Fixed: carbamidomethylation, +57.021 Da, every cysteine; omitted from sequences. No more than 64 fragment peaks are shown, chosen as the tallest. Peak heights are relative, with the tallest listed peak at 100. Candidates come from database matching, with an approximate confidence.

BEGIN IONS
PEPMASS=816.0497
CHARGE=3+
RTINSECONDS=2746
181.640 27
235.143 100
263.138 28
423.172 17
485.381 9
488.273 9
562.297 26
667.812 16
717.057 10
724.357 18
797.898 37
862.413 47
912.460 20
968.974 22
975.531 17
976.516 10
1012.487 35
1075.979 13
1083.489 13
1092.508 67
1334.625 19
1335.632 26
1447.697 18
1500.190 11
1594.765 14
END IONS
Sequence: YVCSNVEFIEDDGTRVPFGNK
Estimated confidence: highly likely, 90%
Modified residues: only the fixed ones | Calculated monoisotopic mass: 2445.1271 Da | Precursor mass error: +0.1 ppm | Bond coverage: 9 of 20 | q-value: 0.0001 | Protein's organism: Saccharomyces cerevisiae | Neutral mass: 2445.127 Da
Peak assignments:
a2: 235.143
y19(2+): 1092.508
y15(2+): 862.413
y14(2+): 797.898
y18(2+): 1012.487
b2: 263.138
y12 iso1: 1335.632
y5: 562.297
y17(2+): 968.974
y12: 1334.625
y13: 1447.697
y13(2+): 724.357
b3: 423.172
y9: 975.531
y12(2+): 667.812
y14: 1594.765
y19-H2O(2+): 1083.489
y9(2+): 488.273

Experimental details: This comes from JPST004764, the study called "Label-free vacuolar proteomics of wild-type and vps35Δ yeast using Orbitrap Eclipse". Species of origin: Saccharomyces cerevisiae. Sample conditions: strain: BY4741; material: isolated vacuoles; genotype: vps35 deletion; time: stationary phase. Cleavage enzyme: trypsin. Acquisition: HCD on Orbitrap Eclipse.